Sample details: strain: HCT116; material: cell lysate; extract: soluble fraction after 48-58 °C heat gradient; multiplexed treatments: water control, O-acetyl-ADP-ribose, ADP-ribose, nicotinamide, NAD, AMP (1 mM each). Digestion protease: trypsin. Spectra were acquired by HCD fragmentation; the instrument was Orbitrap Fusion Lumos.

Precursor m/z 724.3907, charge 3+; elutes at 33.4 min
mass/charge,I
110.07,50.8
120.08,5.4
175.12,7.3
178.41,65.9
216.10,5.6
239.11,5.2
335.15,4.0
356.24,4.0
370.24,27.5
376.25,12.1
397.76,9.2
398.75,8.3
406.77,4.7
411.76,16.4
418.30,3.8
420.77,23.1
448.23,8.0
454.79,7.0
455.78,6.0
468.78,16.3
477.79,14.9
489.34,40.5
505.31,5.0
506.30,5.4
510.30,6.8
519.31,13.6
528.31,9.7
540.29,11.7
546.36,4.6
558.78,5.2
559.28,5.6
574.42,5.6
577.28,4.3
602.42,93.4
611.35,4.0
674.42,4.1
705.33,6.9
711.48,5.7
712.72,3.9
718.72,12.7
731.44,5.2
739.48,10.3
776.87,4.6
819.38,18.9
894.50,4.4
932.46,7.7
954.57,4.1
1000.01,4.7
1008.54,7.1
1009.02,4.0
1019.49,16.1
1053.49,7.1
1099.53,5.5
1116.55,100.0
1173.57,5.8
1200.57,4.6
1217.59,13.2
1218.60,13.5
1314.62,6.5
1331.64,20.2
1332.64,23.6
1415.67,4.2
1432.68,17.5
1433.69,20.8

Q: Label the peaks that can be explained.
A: {"y1": 175.12, "y2": 335.15, "y3": 448.23, "y4": 577.28, "y5": 705.33, "y6": 819.38, "y7": 932.46, "y8": 1019.49, "y9": 1116.55, "y9(2+)": 558.78, "y10": 1217.59, "y11": 1331.64, "y12": 1432.68, "b1": 376.25, "b2": 489.34, "b3": 602.42, "b4": 739.48, "b4(2+)": 370.24, "b5(2+)": 420.77, "b6": 954.57, "b6(2+)": 477.79, "b7(2+)": 528.31, "y9-NH3": 1099.53, "y10-NH3": 1200.57, "y11-NH3": 1314.62, "y12-NH3": 1415.67, "b5-H2O(2+)": 411.76, "b6-H2O(2+)": 468.78, "b7-H2O(2+)": 519.31, "b9-H2O(2+)": 611.35, "a3": 574.42, "a4": 711.48, "p-NH3(3+)": 718.72, "internal TN": 216.10, "internal HT": 239.11, "immonium H": 110.07, "y9(2+) iso1": 559.28, "y10 iso1": 1218.60, "y11 iso1": 1332.64, "y12 iso1": 1433.69}

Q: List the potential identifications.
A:
- [+304.2071]-ALLHTNTPSINQELC[+57.0215]R (confidence 99%)